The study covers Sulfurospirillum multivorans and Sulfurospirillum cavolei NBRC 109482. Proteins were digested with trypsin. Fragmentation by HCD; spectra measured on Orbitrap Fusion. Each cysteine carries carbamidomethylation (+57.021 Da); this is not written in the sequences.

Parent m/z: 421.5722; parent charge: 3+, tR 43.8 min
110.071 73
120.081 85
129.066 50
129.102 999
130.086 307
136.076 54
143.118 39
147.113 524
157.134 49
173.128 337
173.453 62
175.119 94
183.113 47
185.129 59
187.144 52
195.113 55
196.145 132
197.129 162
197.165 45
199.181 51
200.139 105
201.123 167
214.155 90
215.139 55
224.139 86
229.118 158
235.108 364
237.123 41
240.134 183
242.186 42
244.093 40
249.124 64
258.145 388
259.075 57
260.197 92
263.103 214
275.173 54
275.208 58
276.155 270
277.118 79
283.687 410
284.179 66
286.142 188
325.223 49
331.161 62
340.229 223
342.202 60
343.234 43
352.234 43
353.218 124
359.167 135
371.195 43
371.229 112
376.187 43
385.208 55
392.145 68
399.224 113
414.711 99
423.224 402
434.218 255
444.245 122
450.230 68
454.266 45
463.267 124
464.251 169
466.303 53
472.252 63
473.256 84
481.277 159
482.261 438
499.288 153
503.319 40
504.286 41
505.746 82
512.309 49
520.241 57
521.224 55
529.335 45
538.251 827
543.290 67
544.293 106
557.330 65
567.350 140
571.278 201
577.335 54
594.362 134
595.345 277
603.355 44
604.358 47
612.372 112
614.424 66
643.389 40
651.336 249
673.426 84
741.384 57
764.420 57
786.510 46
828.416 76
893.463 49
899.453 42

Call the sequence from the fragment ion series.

Taking the precursor at m/z 421.5722 with its charge of 3+, we get a neutral mass of 1261.695 Da.

y fragments, read from the C-terminus, starting with one water and one proton (19.018):
y1 147.113: +128.095 = K
y2 276.155: +129.042 = E
y3 423.224: +147.069 = F
y4 538.251: +115.027 = D
y5 651.336: +113.085 = L/I
y6 764.420: +113.084 = L/I
y7 893.463: +129.043 = E
The gap from the last y ion to the whole peptide (MH+) is 369.24, which corresponds to residues not identified by this step

b ladder from the N-terminus, baseline proton = 1.007:
b ion 499.288: +498.281 = residues not identified by this step
b ion 612.372: +113.084 = L/I

Reading, N- to C-terminus: (369.24 Da)ELLDFEK (unresolved stretches are given as masses). Leu and Ile weigh the same, so both are written L.

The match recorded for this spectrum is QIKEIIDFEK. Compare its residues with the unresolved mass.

QIK weighs 369.238, for the gap of 369.24.
Peptide mass: 1261.692 Da (calculated).

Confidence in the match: 99%
Fragment assignments:
120.081	Imm-F
129.102	y1-H2O
130.086	y1-NH3
147.113	y1
214.155	a2
224.139	b2-H2O
258.145	y2-H2O
276.155	y2
342.202	internal IID
352.234	b3-H2O
353.218	b3-NH3
371.229	internal IKE
376.187	internal IDF
392.145	internal DFE
423.224	y3
481.277	b4-H2O
482.261	b4-NH3
499.288	b4
520.241	y4-H2O
521.224	y4-NH3
538.251	y4
594.362	b5-H2O
595.345	b5-NH3
612.372	b5
651.336	y5
764.420	y6
893.463	y7